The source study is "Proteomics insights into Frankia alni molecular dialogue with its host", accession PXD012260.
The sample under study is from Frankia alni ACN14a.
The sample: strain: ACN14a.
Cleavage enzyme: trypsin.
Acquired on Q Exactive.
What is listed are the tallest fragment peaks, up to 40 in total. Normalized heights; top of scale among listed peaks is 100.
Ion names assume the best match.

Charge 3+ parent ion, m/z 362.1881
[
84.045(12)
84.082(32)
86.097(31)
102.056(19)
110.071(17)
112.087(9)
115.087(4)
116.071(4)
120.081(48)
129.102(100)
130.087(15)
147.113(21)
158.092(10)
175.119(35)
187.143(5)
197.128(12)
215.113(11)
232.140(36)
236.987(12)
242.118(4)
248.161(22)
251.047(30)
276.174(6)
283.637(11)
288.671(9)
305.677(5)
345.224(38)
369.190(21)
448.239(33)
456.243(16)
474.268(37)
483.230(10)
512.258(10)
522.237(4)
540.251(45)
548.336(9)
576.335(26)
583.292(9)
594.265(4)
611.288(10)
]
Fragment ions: 84.045 [imm. E-H2O], 86.097 [imm. L/I], 102.056 [imm. E], 112.087 [imm. R-NH3], 158.092 [y1-NH3], 175.119 [y1], 215.113 [y2-NH3], 232.140 [y2], 242.118 [b4^2], 345.224 [y3], 369.190 [b3], 474.268 [y4], 483.230 [b4], 512.258 [a5], 522.237 [b5-H2O], 540.251 [b5], 583.292 [a6], 594.265 [b6-NH3], 611.288 [b6]
Interpretation: RPDNGAELGR
Confidence: 99%
Could also be: nothing close
PTMs: none
Monoisotopic mass: 1083.5421 Da
Error: +0.3 ppm
Stretches of unproven order: R1-D3